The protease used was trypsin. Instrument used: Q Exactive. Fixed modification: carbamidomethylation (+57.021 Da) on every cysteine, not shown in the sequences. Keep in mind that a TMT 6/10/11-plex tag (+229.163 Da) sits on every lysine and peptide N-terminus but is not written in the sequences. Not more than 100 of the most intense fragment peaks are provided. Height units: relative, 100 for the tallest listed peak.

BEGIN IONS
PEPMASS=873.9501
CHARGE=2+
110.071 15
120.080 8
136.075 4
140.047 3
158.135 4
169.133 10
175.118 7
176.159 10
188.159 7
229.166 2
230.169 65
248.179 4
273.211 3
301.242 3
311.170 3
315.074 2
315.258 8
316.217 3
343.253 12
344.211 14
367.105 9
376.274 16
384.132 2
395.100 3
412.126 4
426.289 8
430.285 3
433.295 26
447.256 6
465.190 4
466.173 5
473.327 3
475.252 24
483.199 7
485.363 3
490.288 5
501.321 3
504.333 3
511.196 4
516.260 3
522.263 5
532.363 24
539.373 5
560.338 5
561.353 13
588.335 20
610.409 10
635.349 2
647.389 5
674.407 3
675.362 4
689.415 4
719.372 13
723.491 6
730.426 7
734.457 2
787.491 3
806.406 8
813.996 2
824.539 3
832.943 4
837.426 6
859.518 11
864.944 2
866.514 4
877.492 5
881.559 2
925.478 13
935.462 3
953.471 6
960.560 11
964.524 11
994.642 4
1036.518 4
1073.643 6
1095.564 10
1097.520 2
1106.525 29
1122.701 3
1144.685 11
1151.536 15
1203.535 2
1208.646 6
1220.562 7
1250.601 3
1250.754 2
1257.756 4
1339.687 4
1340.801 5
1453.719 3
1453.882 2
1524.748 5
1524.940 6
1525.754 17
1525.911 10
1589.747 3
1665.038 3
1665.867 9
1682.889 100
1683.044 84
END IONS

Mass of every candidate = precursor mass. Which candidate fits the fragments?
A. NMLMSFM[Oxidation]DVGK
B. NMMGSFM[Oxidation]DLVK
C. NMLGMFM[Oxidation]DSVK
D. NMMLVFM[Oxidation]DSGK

Option: A; peptide: NMLMSFM[Oxidation]DVGK.

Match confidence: 99%
Identified fragments:
- tag ion, 230.169
- y(2)+, 433.295
- y(3)+, 532.363
- b(2)+, 475.252
- b(3)+, 588.335
- y(1)+, 376.274
- b(8)-CH4SO+, 1151.536
- b(1)+, 344.211
- b(4)+, 719.372
- a(6)+, 925.478
- y(7)-CH4SO+, 964.524
- y(8)-CH4SO+, 1095.564
- b(5)+, 806.406
- Imm-F, 120.080
- y(5)-CH4SO+, 730.426
- a(2)+, 447.256
- b(6)+, 953.471
- y(9)-CH4SO+, 1208.646
- y(6)-CH4SO+, 877.492
- y(4)+, 647.389
- a(3)+, 560.338
- y(10)-CH4SO+, 1339.687
- a(1)+, 316.217
- b(6)-H2O+, 935.462
- b(9)-CH4SO+, 1250.601
- p-H2O++, 864.944